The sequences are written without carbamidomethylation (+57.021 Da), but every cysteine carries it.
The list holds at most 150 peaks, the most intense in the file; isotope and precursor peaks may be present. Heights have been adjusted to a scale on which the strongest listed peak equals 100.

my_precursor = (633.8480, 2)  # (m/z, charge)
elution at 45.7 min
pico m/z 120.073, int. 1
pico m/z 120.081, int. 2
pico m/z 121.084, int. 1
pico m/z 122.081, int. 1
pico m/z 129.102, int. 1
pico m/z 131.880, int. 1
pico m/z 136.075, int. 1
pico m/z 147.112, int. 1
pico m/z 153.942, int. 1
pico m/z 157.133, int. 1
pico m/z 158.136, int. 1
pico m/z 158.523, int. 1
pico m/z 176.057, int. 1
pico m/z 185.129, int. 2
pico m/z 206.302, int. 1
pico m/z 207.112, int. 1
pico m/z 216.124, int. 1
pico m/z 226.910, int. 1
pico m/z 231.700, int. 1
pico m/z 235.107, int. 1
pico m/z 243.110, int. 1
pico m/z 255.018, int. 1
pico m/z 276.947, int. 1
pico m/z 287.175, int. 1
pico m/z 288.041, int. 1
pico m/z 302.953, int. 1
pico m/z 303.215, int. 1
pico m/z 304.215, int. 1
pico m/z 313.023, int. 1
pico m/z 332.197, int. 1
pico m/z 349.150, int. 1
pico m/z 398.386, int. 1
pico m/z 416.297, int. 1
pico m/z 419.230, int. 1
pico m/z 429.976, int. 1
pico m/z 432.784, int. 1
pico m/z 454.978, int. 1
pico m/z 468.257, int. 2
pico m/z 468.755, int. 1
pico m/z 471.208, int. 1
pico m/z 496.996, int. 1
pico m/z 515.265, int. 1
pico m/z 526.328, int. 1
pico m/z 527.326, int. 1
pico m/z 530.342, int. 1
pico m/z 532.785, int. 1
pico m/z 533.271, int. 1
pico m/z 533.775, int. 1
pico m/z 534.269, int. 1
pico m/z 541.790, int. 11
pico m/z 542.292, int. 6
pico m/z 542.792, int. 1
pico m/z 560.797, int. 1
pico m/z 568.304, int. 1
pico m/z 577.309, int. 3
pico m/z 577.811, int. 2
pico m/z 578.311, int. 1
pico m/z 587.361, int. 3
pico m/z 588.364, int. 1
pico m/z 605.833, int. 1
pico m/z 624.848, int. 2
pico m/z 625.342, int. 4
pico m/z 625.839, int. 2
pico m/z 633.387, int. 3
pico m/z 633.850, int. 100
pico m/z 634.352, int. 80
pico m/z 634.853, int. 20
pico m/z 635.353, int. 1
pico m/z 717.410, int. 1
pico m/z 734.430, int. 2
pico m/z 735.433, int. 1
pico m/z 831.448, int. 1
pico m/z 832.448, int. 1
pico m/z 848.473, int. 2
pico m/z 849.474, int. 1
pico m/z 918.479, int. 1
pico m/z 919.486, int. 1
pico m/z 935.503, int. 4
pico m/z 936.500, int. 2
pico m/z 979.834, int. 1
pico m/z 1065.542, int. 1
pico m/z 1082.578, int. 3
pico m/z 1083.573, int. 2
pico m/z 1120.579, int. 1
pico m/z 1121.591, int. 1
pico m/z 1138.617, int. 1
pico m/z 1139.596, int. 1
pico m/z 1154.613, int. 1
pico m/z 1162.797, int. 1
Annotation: 633.850 parent 2+, 634.352 parent 2+ iso1, 634.853 parent 2+ iso2, 541.790 y9 2+, 542.292 y9 2+ iso1, 935.503 y8, 625.342 parent-NH3 2+, 577.309 y10 2+, 587.361 y5, 1082.578 y9, 625.839 parent-NH3 2+ iso1, 734.430 y6, 120.081 imm F, 848.473 y7, 185.129 b2, 577.811 y10 2+ iso1, 936.500 y8 iso1, 624.848 parent-H2O 2+, 468.257 y8 2+, 1083.573 y9 iso1, 157.133 a2, 533.271 b5, 542.792 y9 2+ iso2, 468.755 y8 2+ iso1, 332.197 b3, 588.364 y5 iso1, 849.474 y7 iso1, 735.433 y6 iso1, 635.353 parent 2+ iso3, 419.230 b4, 918.479 y8-NH3, 578.311 y10 2+ iso2, 235.107 FS internal, 207.112 FS-CO internal, 530.342 y4, 1121.591 b10 iso1, 1120.579 b10, 515.265 b5-H2O, 303.215 y2, 568.304 y10-H2O 2+, 147.112 y1, 532.785 y9-H2O 2+, 560.797 b10 2+, 831.448 y7-NH3, 1065.542 y9-NH3, 416.297 y3, 717.410 y6-NH3, 919.486 y8-NH3 iso1, 349.150 FSN internal, 832.448 y7-NH3 iso1, 129.102 y1-H2O, 158.136 a2 iso1, 121.084 imm F iso1
First choice: LAFSNFGNLRK 0.99
Modified residues: none
Formula: C58H91N17O15
Monoisotopic mass: 1265.6881 Da
Precursor mass error: -5.2 ppm
Backbone bonds with an ion: 10 of 10
Protein match: Liprin-beta-1 (PPFIBP1, Q86W92)
Neutral mass: 1265.681 Da

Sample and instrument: The sample was obtained from Homo sapiens. Digestion was done with trypsin. MS/MS fragmentation: HCD.